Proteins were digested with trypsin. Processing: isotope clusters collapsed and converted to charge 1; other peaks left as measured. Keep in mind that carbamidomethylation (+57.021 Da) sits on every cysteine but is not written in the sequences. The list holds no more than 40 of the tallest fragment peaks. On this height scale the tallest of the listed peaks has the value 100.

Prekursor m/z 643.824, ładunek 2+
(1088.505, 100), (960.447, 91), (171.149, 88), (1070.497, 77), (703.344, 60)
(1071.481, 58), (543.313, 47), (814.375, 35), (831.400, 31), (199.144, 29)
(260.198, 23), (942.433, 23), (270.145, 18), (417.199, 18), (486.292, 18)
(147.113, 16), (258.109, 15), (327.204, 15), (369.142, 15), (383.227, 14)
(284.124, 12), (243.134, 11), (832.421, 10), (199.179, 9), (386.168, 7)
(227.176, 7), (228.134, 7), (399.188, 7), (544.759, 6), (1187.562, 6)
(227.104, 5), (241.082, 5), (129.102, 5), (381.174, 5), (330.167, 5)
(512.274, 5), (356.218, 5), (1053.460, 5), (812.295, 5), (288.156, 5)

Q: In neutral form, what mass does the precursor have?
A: 1285.633 Da, which is the difference m/z − 1.00728 multiplied by 2.

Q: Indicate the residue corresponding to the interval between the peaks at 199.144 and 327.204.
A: The gap amounts to 128.060; the matching residue is glutamine (Q) at residue mass 128.059.

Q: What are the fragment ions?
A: 147.113 y1 | 260.198 y2 | 486.292 y4 | 543.313 y5 | 703.344 y6 | 831.400 y7 | 960.447 y8 | 1088.505 y9 | 544.759 y9 2+ | 1187.562 y10 | 199.144 b2 | 327.204 b3 | 129.102 y1-H2O | 814.375 y7-NH3 | 942.433 y8-H2O | 1070.497 y9-H2O | 1071.481 y9-NH3 | 171.149 a2 | 227.104 int. PE | 228.134 int. VQ | 243.134 int. EL | 258.109 int. QE | 284.124 int. GPE | 386.168 int. QEQ

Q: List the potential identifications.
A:
#1 VVQEQCGPELK, secure, 99%